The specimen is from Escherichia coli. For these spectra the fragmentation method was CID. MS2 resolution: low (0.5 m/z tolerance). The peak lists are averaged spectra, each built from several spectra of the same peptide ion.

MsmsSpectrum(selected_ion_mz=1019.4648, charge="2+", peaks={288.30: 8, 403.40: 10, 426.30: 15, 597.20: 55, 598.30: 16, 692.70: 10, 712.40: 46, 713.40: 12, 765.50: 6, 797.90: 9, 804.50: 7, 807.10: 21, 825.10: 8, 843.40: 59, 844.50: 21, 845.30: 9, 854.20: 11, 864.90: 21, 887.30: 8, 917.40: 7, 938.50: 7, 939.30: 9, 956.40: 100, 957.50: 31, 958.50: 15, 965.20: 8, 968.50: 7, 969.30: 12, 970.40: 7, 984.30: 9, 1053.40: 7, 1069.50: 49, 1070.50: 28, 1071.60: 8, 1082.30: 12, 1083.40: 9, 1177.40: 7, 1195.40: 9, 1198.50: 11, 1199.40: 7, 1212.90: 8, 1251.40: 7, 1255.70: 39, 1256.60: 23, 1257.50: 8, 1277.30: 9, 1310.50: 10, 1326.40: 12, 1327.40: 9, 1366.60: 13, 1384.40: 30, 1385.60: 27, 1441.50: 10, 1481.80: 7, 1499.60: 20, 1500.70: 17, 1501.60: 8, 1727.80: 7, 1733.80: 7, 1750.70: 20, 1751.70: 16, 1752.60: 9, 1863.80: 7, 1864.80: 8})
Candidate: FYDIDEGEILMDGHDLR - secure, 99%
Modified residues: none; Share of listed intensity explained: 82%; Backbone bonds with an ion: 14 of 16; Protein: ATP-dependent lipid A-core flippase (msbA, P60752); Position in protein: 392-408; Taxon: Escherichia coli; Residues the ladder does not order: F1-Y2, G13-H14
Interpreted peaks: y2+ = 288.30; y3+ = 403.40; y5+ = 597.20; y6+ = 712.40; y7+ = 843.40; y8+ = 956.40; y9+ = 1069.50; y10+ = 1198.50; y11+ = 1255.70; y12+ = 1384.40; y12++ = 692.70; y13+ = 1499.60; y14++ = 807.10; y15+ = 1727.80; b3+ = 426.30; b8+ = 969.30; b9+ = 1082.30; b10+ = 1195.40; b11+ = 1326.40; b12+ = 1441.50; b15+ = 1750.70; b16+ = 1863.80; y8-H2O+ = 938.50; y8-NH3+ = 939.30; y12-H2O+ = 1366.60; y13-H2O+ = 1481.80; y14-H2O++ = 797.90; b6-H2O+ = 765.50; b10-H2O+ = 1177.40; b15-NH3+ = 1733.80; y5+ isotope = 598.30; y6+ isotope = 713.40; y7+ isotope = 844.50; y8+ isotope = 957.50; b8+ isotope = 970.40; y9+ isotope = 1070.50; b9+ isotope = 1083.40; y10+ isotope = 1199.40; y11+ isotope = 1256.60; b11+ isotope = 1327.40; y12+ isotope = 1385.60; y13+ isotope = 1500.70; b15+ isotope = 1751.70; b16+ isotope = 1864.80